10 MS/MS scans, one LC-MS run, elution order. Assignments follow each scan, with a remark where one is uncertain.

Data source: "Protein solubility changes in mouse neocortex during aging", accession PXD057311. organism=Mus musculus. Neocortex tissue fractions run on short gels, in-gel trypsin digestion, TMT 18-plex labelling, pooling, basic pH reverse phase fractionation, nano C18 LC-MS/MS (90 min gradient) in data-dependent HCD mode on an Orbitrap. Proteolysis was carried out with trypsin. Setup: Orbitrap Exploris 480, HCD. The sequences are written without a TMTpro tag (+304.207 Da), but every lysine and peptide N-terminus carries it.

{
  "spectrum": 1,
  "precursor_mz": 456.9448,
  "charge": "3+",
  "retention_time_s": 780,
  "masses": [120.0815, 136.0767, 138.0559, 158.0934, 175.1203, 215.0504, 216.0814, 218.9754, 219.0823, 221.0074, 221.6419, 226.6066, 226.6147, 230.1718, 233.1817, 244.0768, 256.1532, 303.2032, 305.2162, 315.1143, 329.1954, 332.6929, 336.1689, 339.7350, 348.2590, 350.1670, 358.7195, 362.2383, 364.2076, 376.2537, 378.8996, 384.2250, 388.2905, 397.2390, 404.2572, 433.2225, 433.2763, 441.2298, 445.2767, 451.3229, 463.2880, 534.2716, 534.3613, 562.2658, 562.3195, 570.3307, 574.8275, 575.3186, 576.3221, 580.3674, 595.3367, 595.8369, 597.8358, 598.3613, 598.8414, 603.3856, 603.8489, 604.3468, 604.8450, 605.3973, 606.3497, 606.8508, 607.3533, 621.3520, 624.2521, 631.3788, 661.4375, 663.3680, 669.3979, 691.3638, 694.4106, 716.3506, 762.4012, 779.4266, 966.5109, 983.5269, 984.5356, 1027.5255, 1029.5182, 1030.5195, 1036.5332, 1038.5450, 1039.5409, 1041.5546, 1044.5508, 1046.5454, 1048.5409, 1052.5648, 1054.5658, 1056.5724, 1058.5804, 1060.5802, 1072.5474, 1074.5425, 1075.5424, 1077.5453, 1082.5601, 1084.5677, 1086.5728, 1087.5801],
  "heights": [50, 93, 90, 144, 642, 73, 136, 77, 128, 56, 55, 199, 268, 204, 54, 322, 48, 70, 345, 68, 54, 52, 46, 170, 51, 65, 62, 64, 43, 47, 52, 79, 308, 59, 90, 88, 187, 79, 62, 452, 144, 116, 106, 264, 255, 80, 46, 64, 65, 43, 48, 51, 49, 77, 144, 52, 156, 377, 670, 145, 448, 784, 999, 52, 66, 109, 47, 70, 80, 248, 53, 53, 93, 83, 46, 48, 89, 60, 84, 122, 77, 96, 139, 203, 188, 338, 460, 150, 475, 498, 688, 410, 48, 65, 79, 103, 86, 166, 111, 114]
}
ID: GAEEAKR (90%)
Peaks accounted for:
158.0934  y1-17
175.1203  y1
305.2162  tag ion
339.7350  y3^2
362.2383  b1
404.2572  y4^2
433.2763  b2
562.3195  b3
661.4375  y3-17
663.3680  a4
691.3638  b4
762.4012  b5

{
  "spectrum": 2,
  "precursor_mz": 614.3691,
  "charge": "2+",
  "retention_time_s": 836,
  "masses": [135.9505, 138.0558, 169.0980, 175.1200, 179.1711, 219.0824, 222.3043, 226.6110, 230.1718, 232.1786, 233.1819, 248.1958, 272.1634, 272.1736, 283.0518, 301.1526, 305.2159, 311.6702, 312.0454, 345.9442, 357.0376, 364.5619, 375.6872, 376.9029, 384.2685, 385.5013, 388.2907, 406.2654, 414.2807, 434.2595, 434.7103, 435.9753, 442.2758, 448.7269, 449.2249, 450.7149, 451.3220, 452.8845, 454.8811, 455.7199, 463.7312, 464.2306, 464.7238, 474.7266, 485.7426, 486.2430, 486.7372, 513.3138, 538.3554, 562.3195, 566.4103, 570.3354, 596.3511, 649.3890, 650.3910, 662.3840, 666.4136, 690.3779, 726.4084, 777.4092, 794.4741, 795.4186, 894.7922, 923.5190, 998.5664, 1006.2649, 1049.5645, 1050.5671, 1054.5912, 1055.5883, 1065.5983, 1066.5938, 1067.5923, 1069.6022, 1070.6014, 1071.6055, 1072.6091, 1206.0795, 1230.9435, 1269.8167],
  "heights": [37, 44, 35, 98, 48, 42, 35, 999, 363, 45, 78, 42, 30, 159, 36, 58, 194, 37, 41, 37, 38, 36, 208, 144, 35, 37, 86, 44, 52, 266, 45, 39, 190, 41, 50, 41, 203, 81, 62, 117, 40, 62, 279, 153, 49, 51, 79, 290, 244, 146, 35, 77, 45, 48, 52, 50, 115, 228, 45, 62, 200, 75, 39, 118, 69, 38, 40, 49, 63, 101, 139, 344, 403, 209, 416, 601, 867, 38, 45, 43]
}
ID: unidentified

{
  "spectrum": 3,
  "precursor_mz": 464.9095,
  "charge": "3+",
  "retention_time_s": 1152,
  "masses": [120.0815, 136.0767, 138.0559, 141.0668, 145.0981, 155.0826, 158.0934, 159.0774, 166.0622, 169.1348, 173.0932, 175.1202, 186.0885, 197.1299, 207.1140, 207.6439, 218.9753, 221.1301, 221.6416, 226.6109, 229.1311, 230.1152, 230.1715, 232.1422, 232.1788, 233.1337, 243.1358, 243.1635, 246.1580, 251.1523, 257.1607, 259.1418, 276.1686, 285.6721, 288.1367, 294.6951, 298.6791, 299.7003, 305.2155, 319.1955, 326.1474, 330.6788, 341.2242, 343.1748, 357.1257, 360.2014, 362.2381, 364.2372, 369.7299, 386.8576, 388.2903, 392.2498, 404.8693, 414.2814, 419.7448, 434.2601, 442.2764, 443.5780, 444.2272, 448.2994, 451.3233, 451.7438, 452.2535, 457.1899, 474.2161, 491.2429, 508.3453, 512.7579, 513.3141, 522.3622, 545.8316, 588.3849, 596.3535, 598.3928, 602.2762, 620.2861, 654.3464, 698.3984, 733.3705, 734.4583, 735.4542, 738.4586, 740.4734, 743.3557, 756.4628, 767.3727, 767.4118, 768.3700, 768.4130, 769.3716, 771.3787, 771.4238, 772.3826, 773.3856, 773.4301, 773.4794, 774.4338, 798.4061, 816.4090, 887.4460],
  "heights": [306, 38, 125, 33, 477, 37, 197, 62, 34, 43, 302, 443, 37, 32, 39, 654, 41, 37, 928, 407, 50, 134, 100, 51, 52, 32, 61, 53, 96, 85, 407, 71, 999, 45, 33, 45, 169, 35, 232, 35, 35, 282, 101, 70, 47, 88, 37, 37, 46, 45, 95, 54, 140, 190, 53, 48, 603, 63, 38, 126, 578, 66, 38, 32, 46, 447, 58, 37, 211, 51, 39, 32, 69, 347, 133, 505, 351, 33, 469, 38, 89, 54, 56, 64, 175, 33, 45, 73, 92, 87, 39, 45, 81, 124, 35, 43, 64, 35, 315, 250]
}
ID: HAM(ox)LEMNAR (99%)
Peaks accounted for:
158.0934  y1-17
175.1202  y1
221.6416  b1^2
229.1311  y2-17
246.1580  y2
257.1607  b2^2
305.2155  tag ion
330.6788  b3^2
343.1748  y3-17
360.2014  y3
414.2814  a1
442.2764  b1
443.5780  prec-64^3
451.7438  b5^2
474.2161  y4-17
491.2429  y4
513.3141  b2
596.3535  b3-64
602.2762  y5-18
620.2861  y5
733.3705  y6
773.4301  b4
816.4090  y7-64
887.4460  y8-64

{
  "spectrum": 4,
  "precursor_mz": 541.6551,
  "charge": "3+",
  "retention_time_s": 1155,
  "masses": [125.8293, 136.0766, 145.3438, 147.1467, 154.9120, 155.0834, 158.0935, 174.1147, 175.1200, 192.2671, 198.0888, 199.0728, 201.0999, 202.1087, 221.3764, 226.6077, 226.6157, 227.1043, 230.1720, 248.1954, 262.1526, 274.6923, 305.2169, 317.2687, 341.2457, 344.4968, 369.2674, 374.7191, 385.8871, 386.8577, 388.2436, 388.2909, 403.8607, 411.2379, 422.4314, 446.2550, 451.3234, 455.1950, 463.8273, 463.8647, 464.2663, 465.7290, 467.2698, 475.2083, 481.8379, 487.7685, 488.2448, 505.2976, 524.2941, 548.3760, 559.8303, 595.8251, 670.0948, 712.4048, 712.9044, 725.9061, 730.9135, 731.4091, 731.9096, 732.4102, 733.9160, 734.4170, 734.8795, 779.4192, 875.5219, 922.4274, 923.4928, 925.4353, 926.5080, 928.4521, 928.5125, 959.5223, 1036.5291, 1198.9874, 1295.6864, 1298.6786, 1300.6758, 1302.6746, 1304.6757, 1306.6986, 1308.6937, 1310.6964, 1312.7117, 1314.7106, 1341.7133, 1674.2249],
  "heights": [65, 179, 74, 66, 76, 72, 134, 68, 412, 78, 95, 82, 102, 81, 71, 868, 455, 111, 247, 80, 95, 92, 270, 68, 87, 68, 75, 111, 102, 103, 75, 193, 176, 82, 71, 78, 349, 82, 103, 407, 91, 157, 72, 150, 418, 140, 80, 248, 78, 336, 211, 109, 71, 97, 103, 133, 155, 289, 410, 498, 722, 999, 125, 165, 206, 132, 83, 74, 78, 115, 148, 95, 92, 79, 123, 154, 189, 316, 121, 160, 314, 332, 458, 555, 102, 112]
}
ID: AESRPETPK (90%)
Peaks accounted for:
274.6923  y2^2
305.2169  tag ion
374.7191  b4^2
451.3234  y1
487.7685  b6^2
505.2976  b2
548.3760  y2
559.8303  y7^2
731.4091  b4-17
875.5219  y5

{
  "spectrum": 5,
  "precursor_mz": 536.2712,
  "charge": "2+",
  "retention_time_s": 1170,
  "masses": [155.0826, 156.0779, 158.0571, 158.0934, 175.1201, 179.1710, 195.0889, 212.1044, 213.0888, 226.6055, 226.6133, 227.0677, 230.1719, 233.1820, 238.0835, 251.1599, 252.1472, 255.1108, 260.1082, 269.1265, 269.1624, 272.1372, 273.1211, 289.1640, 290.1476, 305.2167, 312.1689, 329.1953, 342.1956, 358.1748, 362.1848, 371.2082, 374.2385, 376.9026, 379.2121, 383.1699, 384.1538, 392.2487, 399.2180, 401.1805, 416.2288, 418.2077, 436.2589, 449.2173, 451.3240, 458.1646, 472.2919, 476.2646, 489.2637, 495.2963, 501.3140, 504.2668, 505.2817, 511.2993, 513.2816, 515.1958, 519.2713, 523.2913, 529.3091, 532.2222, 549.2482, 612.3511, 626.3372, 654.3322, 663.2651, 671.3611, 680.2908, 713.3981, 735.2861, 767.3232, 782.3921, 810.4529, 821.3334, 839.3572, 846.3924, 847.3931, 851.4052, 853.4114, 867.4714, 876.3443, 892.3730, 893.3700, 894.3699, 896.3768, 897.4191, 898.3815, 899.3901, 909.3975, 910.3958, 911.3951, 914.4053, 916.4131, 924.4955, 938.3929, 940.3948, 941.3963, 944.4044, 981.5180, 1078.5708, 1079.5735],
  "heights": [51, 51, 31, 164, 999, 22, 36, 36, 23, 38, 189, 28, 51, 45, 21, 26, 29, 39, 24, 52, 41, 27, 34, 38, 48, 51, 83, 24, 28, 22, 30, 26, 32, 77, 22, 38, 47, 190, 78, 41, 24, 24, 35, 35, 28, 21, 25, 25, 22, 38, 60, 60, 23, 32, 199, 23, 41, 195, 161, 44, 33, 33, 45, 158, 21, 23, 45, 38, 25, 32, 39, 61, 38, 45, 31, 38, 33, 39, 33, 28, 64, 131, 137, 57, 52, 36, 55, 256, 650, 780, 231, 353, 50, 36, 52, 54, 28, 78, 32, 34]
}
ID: unidentified

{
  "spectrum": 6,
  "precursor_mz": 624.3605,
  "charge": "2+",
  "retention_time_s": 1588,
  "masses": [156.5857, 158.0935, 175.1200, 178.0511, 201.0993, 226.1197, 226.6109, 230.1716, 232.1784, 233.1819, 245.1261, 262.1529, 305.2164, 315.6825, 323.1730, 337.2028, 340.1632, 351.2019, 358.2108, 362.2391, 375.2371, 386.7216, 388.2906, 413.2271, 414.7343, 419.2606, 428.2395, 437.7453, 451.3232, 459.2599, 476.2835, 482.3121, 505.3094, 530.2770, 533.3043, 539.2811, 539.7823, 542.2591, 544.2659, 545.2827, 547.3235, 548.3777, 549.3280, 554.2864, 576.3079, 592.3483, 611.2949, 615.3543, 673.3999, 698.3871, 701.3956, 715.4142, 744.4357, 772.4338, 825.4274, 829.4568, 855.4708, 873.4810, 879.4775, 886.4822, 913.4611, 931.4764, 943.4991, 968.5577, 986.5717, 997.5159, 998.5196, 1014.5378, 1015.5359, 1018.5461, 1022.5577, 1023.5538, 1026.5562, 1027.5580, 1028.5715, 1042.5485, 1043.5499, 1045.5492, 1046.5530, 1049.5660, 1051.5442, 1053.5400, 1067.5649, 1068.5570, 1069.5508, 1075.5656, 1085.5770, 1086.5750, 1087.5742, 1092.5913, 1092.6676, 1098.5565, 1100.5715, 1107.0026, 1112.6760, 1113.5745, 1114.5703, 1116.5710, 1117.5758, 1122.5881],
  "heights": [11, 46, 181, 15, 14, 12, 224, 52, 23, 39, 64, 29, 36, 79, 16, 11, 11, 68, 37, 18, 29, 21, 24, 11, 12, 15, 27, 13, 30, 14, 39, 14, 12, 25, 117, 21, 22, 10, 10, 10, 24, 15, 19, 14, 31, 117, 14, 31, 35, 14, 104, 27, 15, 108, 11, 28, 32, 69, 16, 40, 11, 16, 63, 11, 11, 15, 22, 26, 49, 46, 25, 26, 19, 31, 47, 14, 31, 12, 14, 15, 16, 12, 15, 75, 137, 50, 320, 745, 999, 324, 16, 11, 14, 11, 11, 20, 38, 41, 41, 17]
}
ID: GGGGPAATLSR (99%)
Peaks accounted for:
158.0935  y1-17
175.1200  y1
245.1261  y2-17
262.1529  y2
305.2164  tag ion
358.2108  y7^2
362.2391  b1
375.2371  y3
386.7216  y8^2
419.2606  b2
459.2599  y4-17
476.2835  b3
505.3094  a4
533.3043  b4
547.3235  y5
615.3543  prec-18^2
673.3999  a6
698.3871  y7-17
701.3956  b6
715.4142  y7
744.4357  a7
772.4338  b7
829.4568  y9
855.4708  b8-18
873.4810  b8
886.4822  y10
968.5577  b9-18
986.5717  b9

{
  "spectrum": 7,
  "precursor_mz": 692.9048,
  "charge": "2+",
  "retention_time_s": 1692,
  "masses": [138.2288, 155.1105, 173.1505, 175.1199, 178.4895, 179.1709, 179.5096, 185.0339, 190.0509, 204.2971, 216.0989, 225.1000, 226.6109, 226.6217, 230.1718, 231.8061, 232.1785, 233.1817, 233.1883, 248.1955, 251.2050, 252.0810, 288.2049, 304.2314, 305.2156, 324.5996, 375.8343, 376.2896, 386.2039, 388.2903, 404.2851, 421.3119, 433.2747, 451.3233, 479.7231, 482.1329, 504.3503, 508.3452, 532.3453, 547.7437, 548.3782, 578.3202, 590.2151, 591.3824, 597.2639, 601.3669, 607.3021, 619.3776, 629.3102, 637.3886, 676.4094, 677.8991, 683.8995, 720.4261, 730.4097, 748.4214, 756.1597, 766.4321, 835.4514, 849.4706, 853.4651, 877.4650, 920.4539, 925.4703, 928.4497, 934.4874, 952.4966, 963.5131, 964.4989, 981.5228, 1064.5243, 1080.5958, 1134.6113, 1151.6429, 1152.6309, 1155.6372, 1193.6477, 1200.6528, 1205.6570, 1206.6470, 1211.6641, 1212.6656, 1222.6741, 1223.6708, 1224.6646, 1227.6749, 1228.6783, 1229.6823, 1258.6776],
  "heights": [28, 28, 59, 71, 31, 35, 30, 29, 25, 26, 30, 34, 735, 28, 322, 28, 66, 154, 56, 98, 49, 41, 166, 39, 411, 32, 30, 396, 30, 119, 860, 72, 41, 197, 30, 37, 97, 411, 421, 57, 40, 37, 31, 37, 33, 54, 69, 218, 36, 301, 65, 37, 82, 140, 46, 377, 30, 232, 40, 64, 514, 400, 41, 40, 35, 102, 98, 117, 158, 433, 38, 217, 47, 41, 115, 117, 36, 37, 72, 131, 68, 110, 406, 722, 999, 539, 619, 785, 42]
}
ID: VQSEEGK (99%)
Peaks accounted for:
305.2156  tag ion
376.2896  a1
404.2851  b1
451.3233  y1
504.3503  a2
508.3452  y2
532.3453  b2
591.3824  a3
601.3669  b3-18
619.3776  b3
637.3886  y3
683.8995  prec-18^2
720.4261  a4
730.4097  b4-18
748.4214  b4
766.4321  y4
835.4514  y5-18
849.4706  a5
853.4651  y5
877.4650  b5
934.4874  b6
963.5131  y6-18
964.4989  y6-17
981.5228  y6

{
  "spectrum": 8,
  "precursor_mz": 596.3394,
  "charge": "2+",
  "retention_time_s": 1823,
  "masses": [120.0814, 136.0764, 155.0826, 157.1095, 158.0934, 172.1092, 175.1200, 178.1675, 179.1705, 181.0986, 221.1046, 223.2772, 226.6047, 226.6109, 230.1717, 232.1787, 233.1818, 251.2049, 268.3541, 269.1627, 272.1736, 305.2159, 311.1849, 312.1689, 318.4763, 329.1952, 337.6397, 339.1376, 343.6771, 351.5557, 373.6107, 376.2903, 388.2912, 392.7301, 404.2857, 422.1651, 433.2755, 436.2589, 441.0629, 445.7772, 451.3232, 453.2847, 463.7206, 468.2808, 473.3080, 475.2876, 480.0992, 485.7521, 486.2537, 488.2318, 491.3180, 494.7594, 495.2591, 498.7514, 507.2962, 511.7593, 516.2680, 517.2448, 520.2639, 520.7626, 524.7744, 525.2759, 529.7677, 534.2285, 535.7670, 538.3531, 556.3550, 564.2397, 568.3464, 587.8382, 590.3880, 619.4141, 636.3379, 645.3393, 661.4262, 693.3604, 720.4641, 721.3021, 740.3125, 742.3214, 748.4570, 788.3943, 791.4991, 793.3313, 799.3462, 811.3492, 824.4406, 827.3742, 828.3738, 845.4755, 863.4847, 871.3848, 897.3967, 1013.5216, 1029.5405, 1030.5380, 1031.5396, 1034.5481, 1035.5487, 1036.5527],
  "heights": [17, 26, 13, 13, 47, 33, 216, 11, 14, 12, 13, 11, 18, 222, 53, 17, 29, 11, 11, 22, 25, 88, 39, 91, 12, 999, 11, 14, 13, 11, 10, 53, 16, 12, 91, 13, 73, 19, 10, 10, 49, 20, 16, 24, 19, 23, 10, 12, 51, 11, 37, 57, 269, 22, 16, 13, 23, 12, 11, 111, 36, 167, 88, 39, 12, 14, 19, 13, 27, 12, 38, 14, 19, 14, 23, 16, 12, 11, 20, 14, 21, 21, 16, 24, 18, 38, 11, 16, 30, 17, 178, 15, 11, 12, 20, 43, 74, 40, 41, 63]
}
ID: VSVASDPGR (80%)
Peaks accounted for:
155.0826  int(PG)
157.1095  y1-18
158.0934  y1-17
175.1200  y1
305.2159  tag ion
311.1849  y3-18
312.1689  y3-17
329.1952  y3
376.2903  a1
404.2857  b1
473.3080  b2-18
491.3180  b2
590.3880  b3
661.4262  b4
720.4641  a5
748.4570  b5
788.3943  y8
845.4755  b6-18
863.4847  b6

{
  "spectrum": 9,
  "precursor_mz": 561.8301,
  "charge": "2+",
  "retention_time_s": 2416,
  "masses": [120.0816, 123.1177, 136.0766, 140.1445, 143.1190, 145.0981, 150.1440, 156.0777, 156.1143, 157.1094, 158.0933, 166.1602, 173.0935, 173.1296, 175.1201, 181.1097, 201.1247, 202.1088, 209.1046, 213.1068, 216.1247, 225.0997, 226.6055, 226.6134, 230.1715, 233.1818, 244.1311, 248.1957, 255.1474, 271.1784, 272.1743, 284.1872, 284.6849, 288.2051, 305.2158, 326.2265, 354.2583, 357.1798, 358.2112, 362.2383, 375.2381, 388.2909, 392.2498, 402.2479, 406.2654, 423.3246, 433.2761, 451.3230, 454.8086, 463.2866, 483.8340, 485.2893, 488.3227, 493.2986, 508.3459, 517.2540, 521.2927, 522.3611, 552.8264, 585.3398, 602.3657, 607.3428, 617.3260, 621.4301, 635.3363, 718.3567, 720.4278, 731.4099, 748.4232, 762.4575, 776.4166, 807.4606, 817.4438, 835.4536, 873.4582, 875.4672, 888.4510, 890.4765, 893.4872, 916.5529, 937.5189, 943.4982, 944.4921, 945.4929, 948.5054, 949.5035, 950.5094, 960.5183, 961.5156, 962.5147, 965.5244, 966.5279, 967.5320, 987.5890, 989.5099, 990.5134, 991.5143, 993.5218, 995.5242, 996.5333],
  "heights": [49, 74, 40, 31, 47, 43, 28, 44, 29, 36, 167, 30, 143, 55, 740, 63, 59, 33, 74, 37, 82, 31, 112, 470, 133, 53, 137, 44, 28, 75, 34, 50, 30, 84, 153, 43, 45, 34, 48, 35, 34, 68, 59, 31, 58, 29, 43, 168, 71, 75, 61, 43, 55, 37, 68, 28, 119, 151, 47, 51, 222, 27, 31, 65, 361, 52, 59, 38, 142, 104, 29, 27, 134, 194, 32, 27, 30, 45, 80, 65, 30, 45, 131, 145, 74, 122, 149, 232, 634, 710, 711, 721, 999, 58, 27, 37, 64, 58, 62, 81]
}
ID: SENLSLR (99%)
Peaks accounted for:
157.1094  y1-18
158.0933  y1-17
175.1201  y1
271.1784  y2-17
288.2051  y2
305.2158  tag ion
357.1798  int(ENL)
358.2112  y3-17
375.2381  y3
392.2498  b1
488.3227  y4
493.2986  a2
521.2927  b2
552.8264  prec-18^2
585.3398  y5-17
602.3657  y5
607.3428  a3
617.3260  b3-18
635.3363  b3
720.4278  a4
731.4099  y6
748.4232  b4
807.4606  a5
817.4438  b5-18
835.4536  b5

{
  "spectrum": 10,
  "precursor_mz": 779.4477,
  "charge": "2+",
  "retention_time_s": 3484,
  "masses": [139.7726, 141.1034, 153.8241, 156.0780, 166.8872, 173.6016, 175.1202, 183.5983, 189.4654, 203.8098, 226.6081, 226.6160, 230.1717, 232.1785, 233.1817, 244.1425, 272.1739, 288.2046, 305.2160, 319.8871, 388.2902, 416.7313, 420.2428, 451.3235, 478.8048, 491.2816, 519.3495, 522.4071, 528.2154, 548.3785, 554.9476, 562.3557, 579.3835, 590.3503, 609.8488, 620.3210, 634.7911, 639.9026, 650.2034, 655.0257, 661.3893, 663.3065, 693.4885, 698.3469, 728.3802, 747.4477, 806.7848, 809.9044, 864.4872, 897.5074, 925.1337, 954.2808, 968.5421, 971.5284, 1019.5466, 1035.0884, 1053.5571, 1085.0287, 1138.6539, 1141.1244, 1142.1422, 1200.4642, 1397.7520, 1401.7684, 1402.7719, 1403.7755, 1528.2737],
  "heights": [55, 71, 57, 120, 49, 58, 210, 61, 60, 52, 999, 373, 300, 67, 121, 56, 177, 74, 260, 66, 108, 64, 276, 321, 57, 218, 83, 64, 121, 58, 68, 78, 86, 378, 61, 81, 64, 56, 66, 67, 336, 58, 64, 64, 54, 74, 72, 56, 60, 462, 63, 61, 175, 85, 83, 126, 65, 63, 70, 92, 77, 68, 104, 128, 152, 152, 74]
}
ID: DAVAPGEYK (60%)
Peaks accounted for:
305.2160  tag ion
420.2428  b1
451.3235  y1
491.2816  b2
562.3557  a3
590.3503  b3
661.3893  b4
897.5074  y5
968.5421  y6
1138.6539  y8